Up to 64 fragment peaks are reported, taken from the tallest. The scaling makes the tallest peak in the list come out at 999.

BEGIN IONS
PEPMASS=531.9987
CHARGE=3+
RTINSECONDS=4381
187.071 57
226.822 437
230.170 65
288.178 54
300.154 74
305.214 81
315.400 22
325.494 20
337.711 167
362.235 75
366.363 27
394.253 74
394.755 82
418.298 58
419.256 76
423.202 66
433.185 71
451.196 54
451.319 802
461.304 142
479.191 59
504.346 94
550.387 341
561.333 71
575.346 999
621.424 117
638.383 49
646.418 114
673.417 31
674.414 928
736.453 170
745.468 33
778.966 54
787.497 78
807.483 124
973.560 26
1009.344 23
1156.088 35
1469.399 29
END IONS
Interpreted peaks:
187.071	int. AD
300.154	int. LAD
305.214	cleaved tag
362.235	b1
451.319	y1
461.304	b2
550.387	y2
575.346	b3
621.424	y3
646.418	a4
674.414	b4
736.453	y4
787.497	b5
807.483	y5
973.560	b7
What it could be:
  (tmtpro)-GVNVLADAVK(tmtpro) (confidence 99%)
Molecular formula: C59[13C]14H126N14[15N]4O20 | Precursor mass error: -0.3 ppm | Measured neutral mass: 1592.974 Da

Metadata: Proteins were proteolysed with trypsin. Measurements were performed with Orbitrap Fusion Lumos as the instrument.